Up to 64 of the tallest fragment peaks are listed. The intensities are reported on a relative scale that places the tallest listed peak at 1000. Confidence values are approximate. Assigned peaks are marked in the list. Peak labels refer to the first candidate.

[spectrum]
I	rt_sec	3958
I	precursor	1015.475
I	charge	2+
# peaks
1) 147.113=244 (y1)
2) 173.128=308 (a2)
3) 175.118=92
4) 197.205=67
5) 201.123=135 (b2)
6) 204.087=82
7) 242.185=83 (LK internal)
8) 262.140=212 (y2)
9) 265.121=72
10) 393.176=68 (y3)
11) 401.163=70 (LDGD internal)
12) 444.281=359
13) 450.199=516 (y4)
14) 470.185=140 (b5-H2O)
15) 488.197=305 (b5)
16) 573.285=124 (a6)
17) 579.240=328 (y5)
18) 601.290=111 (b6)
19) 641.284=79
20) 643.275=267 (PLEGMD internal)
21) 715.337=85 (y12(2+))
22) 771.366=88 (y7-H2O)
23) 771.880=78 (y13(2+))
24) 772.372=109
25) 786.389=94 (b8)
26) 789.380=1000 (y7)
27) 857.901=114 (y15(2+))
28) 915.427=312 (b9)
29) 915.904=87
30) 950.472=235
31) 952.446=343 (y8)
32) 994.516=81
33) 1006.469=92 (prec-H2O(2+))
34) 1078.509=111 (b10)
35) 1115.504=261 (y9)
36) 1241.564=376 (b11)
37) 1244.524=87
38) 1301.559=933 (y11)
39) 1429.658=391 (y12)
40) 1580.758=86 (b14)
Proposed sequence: SLDGDLKGEYYPLEGMDK 99%
Mods: none
Theoretical neutral mass: 2028.9350 Da
Intensity explained: 84%
Bonds covered: 14 of 17
Neutral mass: 2028.935 Da

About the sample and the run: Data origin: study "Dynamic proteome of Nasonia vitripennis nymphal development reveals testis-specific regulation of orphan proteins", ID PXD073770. The sample is from Nasonia vitripennis. Protease: trypsin. Instrument = Q Exactive HF.